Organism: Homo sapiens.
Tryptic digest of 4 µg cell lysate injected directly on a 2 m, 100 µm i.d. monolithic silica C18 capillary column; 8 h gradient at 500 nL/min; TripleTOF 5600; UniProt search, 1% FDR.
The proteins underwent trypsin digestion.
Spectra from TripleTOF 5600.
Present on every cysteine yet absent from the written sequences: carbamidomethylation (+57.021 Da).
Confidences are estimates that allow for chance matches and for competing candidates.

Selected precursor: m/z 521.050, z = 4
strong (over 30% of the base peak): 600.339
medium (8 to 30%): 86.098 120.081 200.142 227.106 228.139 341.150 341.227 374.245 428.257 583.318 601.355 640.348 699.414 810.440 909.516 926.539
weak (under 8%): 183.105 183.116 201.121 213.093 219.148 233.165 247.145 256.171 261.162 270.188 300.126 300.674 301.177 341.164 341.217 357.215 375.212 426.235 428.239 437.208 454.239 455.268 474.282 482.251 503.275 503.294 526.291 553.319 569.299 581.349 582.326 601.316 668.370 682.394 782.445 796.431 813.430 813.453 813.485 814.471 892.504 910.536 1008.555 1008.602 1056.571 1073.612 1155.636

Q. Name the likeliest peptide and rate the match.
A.
1. NLISPDLGVVFLNVPENLK, confident

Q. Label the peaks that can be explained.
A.
86.098  imm. L/I
120.081  imm. F
200.142  a2
227.106  PE internal
228.139  b2
233.165  FL-CO internal
247.145  VF internal
261.162  FL internal
300.674  y5^2
341.150  PEN internal
341.217  b3
357.215  y3-NH3
374.245  y3
428.257  b4
455.268  y8-NH3^2
503.275  y4
582.326  y5-H2O
583.318  y5-NH3
600.339  y5
682.394  y6-NH3
699.414  y6
782.445  a8
796.431  y7-NH3
810.440  b8
813.453  y7
909.516  b9
926.539  y8
1008.555  b10
1056.571  y9-NH3
1073.612  y9
1155.636  b11

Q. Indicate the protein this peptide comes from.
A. Microtubule-associated protein 1B (MAP1B, P46821), residues 348 to 366.